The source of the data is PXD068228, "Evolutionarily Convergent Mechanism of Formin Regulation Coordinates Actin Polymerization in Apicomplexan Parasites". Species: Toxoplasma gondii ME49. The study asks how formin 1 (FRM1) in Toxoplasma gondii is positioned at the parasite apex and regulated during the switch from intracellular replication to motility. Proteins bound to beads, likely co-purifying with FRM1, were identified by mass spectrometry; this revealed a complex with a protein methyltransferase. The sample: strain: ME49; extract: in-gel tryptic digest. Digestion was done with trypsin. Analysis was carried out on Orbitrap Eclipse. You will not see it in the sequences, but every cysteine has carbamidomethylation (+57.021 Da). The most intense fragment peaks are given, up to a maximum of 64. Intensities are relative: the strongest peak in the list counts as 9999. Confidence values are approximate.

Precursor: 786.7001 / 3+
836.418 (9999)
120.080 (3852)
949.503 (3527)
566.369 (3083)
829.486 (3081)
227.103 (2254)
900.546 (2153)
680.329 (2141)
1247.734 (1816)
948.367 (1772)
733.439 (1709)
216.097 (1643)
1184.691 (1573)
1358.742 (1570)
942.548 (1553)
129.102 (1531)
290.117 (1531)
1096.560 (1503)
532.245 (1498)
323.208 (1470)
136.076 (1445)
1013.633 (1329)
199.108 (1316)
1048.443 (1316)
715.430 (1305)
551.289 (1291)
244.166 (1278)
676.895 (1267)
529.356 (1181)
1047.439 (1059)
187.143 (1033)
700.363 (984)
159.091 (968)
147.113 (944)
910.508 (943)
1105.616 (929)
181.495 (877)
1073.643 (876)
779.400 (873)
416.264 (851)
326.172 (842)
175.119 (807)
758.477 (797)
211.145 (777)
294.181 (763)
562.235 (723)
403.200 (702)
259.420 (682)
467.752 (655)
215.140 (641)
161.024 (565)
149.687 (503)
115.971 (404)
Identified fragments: 120.080 imm(F); 129.102 y1-H2O; 147.113 y1; 290.117 b3; 294.181 y2; 403.200 b4; 532.245 b5; 551.289 y5; 680.329 y6; 779.400 y7; 836.418 y8; 948.367 b9; 949.503 y9; 1047.439 b10; 1048.443 b10 13C; 1096.560 y10
Candidate: AAM(ox)LEGEDDVTNFIGVEGEAFK 0.99
Mods: oxidation on M3; Intensity explained: 43%; Protein: Signal recognition particle receptor subunit beta (TGME49_264440, S8GH99); Organism: Toxoplasma gondii